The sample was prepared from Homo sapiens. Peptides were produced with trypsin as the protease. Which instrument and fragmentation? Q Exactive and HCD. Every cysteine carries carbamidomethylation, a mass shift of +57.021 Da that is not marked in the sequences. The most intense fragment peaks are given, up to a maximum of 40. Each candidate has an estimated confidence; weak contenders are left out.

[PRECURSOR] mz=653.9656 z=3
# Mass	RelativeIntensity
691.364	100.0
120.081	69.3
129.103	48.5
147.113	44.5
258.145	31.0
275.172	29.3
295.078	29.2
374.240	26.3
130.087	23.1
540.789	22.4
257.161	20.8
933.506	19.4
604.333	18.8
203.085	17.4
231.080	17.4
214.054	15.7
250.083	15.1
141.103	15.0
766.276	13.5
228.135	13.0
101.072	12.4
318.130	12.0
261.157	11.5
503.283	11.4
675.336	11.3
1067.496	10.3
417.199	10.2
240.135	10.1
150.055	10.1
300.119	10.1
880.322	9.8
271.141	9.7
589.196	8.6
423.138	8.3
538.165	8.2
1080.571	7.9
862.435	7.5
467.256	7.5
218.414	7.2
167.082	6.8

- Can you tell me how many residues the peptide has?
  The peptide is 15 residues long.

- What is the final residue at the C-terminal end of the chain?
  Lysine (K).

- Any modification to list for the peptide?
  Yes. The peptide carries the following: oxidation on M1, oxidation on M2 and a diglycine remnant of ubiquitin on K9.

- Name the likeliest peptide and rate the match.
  M(ox)M(ox)QDDLNFK(gg)STEVQK (confidence 0.99)

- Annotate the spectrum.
  101.072 = Imm-Q, 120.081 = Imm-F, 129.103 = y1-H2O, 130.087 = y1-NH3, 147.113 = y1, 228.135 = internal LN, 231.080 = b2-CH4SO, 257.161 = y2-H2O, 258.145 = y2-NH3, 275.172 = y2, 295.078 = b2, 300.119 = internal STE-H2O, 318.130 = internal STE, 374.240 = y3, 417.199 = internal STEV, 423.138 = b3, 467.256 = y7^2+, 503.283 = y4, 538.165 = b4, 540.789 = y8^2+, 589.196 = b5-CH4SO, 604.333 = y5, 691.364 = y6, 766.276 = b6, 880.322 = b7, 933.506 = y7, 1080.571 = y8

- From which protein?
  Intraflagellar transport protein 74 homolog (IFT74, Q96LB3), residues 420 to 434.

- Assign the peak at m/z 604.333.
  m/z 604.333 corresponds to y5, i.e. the last 5 residues (TEVQK), charge 1+.

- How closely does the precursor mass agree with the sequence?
  That is an error of +1.8 ppm, since the calculated m/z is 653.9644.